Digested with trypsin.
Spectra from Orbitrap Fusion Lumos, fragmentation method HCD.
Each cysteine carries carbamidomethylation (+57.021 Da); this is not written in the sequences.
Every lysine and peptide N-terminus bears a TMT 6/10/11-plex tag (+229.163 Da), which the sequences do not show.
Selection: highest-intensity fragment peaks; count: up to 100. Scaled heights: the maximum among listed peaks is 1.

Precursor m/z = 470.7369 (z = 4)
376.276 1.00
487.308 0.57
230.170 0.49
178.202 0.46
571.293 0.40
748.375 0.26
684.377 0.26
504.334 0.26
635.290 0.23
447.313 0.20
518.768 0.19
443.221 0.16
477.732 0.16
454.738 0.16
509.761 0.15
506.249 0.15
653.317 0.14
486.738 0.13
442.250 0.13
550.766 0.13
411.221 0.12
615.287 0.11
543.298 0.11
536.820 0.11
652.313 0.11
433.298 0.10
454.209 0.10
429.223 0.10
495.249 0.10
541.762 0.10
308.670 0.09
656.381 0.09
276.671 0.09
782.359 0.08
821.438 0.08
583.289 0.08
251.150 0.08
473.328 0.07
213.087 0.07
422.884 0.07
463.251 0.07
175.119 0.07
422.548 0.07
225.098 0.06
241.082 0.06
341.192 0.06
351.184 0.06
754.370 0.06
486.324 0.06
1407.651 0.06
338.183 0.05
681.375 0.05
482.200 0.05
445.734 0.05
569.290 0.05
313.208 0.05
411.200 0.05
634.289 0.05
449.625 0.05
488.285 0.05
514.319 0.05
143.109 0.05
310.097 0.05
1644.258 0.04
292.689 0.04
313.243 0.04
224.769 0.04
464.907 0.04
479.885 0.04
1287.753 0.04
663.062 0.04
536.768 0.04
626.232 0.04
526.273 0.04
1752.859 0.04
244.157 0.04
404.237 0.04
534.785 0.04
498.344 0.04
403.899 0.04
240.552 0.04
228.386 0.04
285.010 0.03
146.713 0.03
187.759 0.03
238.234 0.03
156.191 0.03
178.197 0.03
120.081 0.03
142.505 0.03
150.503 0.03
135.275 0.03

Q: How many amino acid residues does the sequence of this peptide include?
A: A total of 11 residues.

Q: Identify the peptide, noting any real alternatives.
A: M(ox)EELHSQEM(ox)QK (99%)

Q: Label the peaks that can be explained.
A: 376.276: y1; 487.308: y2-NH3; 230.170: tag ion; 571.293: b3-CH4SO; 748.375: b4; 684.377: b4-CH4SO; 504.334: y2; 635.290: b3; 443.221: b5^2; 477.732: b6-H2O^2; 454.738: y5^2; 506.249: b2; 486.738: b6^2; 442.250: b2-CH4SO; 550.766: b7^2; 615.287: b8^2; 541.762: b7-H2O^2; 821.438: b5-CH4SO; 486.324: y2-H2O; 338.183: internal-LHS; 482.200: internal-HSQE; 445.734: y5-H2O^2; 244.157: y2-NH3^2